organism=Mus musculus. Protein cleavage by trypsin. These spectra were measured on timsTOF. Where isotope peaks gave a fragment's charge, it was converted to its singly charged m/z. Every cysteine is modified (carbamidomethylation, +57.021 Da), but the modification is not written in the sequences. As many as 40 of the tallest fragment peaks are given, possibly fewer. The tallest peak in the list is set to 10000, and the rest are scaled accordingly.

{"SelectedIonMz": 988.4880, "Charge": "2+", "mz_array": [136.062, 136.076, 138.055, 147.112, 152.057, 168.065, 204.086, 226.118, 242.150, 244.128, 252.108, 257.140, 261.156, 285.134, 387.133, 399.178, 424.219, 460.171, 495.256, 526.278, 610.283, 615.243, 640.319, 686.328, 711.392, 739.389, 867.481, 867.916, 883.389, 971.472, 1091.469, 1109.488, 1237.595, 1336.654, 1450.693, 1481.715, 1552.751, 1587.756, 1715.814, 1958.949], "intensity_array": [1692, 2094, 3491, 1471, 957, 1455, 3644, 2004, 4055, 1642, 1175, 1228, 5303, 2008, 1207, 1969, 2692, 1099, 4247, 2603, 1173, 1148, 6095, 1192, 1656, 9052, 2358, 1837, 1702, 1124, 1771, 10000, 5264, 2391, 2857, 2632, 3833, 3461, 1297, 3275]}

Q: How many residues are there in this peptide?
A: 16 amino acid residues.

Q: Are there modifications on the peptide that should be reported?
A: Modifications to report: none.

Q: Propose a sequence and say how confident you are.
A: LQFHNVKPECLDAYNK
Confidence: very strong, 99%

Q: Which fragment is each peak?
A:
* 1109.49 = y9
* 739.39 = b6
* 640.32 = b5
* 261.16 = y2
* 1237.60 = y10
* 495.26 = y4
* 242.15 = b2
* 1552.75 = b13
* 1587.76 = y13
* 1450.69 = y12
* 424.22 = y3
* 1481.72 = b12
* 526.28 = b4
* 1336.65 = y11
* 867.48 = b7
* 136.08 = imm Y
* 285.13 = int. FH
* 399.18 = int. FHN
* 867.92 = y14++
* 1091.47 = y9-H2O
* 883.39 = y7
* 711.39 = a6
* 244.13 = y2-NH3
* 147.11 = y1
* 1715.81 = b14
* 257.14 = int. FH-CO
* 387.13 = int. PEC
* 252.11 = int. HN
* 610.28 = y5
* 615.24 = int. PECLD

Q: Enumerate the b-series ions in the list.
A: b2, b4, b5, b6, b7, b12, b13 and b14.

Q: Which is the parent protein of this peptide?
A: Protein NipSnap homolog 2 (Nipsnap2, O55126), residues 71 to 86.

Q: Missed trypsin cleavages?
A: The peptide contains none.

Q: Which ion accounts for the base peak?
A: That's y9 at m/z 1109.488, in other words the last 9 residues (PECLDAYNK), charge 1+.